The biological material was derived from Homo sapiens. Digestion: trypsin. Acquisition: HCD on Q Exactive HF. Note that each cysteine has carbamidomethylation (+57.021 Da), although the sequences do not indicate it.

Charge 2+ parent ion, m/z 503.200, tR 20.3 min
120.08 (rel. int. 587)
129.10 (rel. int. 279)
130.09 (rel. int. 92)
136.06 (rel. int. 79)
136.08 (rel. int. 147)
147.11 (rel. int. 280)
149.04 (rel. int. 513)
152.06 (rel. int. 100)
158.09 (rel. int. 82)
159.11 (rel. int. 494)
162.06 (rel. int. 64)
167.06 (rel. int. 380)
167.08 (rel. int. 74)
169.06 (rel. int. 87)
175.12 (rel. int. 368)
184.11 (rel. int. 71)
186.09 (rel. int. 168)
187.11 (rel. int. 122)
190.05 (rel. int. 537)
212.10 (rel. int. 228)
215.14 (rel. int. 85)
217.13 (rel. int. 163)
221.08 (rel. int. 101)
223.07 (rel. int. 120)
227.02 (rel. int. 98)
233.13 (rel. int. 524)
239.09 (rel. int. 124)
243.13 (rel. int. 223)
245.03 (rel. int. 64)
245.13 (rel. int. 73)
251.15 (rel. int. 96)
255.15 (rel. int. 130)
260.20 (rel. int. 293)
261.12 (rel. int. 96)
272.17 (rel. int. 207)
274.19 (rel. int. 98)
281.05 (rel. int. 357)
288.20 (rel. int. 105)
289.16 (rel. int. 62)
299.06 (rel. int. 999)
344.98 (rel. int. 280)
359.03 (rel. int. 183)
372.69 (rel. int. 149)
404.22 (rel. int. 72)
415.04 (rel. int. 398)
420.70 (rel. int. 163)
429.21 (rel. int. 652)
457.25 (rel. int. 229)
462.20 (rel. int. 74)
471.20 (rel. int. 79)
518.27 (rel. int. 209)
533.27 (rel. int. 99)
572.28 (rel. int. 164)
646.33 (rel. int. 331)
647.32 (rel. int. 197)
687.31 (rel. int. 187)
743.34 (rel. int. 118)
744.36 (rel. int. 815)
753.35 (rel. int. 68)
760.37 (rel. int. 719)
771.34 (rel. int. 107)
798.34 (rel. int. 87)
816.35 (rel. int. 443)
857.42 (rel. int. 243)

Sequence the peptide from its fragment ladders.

The neutral mass calculated from the precursor m/z 503.200 and charge 2+ is 1004.385 Da.

The y series is read from the C-terminus and starts from water plus a proton (19.018):
y1 175.12: +156.10 = R
y2 272.17: +97.05 = P
y4 457.25: +185.08 = possibly A + N, or G + Q
y5 572.28: +115.03 = D
y6 687.31: +115.03 = D
y7 816.35: +129.04 = E
Gap from the last y ion to MH+: 189.04 = M(+15.99) with the terminal +42.01

These steps get as far as [Acetyl]-M[Oxidation]EDD[185.08 Da]PR, leaving the gaps open.

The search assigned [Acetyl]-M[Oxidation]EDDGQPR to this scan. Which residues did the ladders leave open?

The gap of 185.08 is GQ, calculated 185.080.
Peptide mass: 1004.387 Da (calculated).

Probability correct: 99%
Ions assigned: 158.09 = y1-NH3+, 162.06 = a1+, 175.12 = y1+, 190.05 = b1+, 255.15 = y2-NH3+, 272.17 = y2+, 457.25 = y4+, 471.20 = precursor-CH4SO++, 572.28 = y5+, 687.31 = y6+, 798.34 = y7-H2O+, 816.35 = y7+